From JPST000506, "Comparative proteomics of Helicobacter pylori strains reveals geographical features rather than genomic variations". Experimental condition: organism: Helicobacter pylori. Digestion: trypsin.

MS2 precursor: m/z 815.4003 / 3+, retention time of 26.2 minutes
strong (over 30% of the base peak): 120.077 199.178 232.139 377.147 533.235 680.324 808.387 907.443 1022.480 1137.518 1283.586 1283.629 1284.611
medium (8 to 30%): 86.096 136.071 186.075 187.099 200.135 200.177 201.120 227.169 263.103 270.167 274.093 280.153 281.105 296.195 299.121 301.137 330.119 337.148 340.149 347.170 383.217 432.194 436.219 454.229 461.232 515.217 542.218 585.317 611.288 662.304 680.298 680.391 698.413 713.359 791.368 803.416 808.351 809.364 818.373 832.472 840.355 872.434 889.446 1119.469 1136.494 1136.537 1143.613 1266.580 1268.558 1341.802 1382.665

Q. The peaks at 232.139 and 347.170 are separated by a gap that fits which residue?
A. The distance between the peaks is 115.031, which fits the residue mass of aspartate (D), 115.027.

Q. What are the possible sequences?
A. LLSSPTVYNSVFNDVQFWDGR
Confidence in the match: near certain

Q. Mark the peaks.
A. [(232.139, "y2"), (808.387, "y6"), (680.324, "y5"), (907.443, "y7"), (377.147, "int. FND"), (1283.586, "y10"), (199.178, "a2"), (1022.480, "y8"), (791.368, "y6-NH3"), (86.096, "L/I immonium"), (347.170, "y3"), (662.304, "y5-H2O"), (1136.494, "y9"), (1143.613, "b11-H2O"), (454.229, "y7^2"), (680.391, "b7-H2O"), (296.195, "b3-H2O"), (1266.580, "y10-NH3"), (698.413, "b7"), (1119.469, "y9-NH3"), (889.446, "y7-H2O"), (1382.665, "y11")]

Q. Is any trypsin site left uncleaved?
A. No, none.

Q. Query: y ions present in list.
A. y2, y3, y5, y6, y7, y8, y9, y10 and y11.